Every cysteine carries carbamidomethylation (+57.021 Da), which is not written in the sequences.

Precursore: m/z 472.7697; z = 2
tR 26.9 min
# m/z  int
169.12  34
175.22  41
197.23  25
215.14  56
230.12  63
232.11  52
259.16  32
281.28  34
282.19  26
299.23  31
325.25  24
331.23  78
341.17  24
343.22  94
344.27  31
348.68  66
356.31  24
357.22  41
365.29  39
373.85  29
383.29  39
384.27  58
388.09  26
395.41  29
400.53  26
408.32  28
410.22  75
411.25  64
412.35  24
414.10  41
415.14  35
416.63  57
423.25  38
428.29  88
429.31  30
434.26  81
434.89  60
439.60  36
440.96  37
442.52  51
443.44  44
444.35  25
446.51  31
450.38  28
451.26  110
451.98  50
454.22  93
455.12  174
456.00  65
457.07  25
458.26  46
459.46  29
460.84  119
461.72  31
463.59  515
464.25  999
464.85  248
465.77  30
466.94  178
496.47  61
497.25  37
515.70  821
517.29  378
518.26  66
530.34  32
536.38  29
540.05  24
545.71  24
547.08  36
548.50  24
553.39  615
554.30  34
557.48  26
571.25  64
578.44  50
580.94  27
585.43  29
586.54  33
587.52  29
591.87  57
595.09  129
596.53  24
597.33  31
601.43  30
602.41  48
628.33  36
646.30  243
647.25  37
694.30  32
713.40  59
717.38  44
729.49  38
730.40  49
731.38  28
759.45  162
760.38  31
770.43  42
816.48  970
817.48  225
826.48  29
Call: KGLEWVGR
Posterior probability: 99%
Lower-ranked matches: none close
Molecular formula: C43H69N13O11; Error: +0.9 ppm; Bonds covered: 7 of 7; Peptide ends: one end was not made by the enzyme
What each peak is: 175.22 y1 | 232.11 y2 | 331.23 y3 | 517.29 y4 | 646.30 y5 | 759.45 y6 | 816.48 y7 | 299.23 b3 | 428.29 b4 | 713.40 b6 | 770.43 b7 | 628.33 y5-H2O | 169.12 b2-NH3 | 281.28 b3-H2O | 410.22 b4-H2O | 597.33 b5-NH3 | 464.25 precursor-H2O^2+ | 429.31 b4 M+1 | 518.26 y4 M+1 | 647.25 y5 M+1 | 760.38 y6 M+1 | 817.48 y7 M+1

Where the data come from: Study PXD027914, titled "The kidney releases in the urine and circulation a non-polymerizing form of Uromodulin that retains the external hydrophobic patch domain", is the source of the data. The sample under study is from Homo sapiens. Conditions of this sample: method: Orbitrap Fusion Lumos, trypsin digest, CID. For digestion, trypsin was used. Frag. method: CID. Fragment tolerance: 0.5 m/z.